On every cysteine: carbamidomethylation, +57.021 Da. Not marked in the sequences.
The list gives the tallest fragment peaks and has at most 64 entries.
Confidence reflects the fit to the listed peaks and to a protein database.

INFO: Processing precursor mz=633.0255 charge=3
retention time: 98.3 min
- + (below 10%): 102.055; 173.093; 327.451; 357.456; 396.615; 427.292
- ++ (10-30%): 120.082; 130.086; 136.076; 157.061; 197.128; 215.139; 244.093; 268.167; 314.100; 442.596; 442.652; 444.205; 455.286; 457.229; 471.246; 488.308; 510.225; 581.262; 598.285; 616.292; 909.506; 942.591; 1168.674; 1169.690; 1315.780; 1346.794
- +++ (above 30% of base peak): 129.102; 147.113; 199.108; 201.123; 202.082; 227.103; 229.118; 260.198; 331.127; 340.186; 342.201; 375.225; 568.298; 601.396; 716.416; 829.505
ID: SNEITAIPELLDLLDLK
Confidence: 99%
Other possibilities: none
Chemical formula: C85H145N19O29
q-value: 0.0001
Neutral mass: 1896.055 Da
Explained peaks: 102.055 = immonium E | 129.102 = y1-H2O | 130.086 = y1-NH3 | 147.113 = y1 | 173.093 = internal-TA | 197.128 = internal-IT-H2O | 199.108 = internal-PE-CO | 201.123 = internal-LD-CO | 202.082 = b2 | 215.139 = internal-IT | 227.103 = internal-PE | 229.118 = internal-LD | 244.093 = internal-NE | 260.198 = y2 | 314.100 = b3-NH3 | 331.127 = b3 | 340.186 = internal-IPE | 342.201 = internal-LLD | 375.225 = y3 | 444.205 = b4 | 455.286 = internal-LLDL | 457.229 = internal-DLLD | 471.246 = internal-ELLD | 488.308 = y4 | 568.298 = internal-PELLD | 598.285 = b6-H2O | 601.396 = y5 | 616.292 = b6 | 716.416 = y6 | 829.505 = y7 | 942.591 = y8 | 1168.674 = y10

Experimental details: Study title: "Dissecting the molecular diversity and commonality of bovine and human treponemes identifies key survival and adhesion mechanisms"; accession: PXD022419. The peptides result from digestion with trypsin. The mass spectrometer used for acquisition was Q Exactive.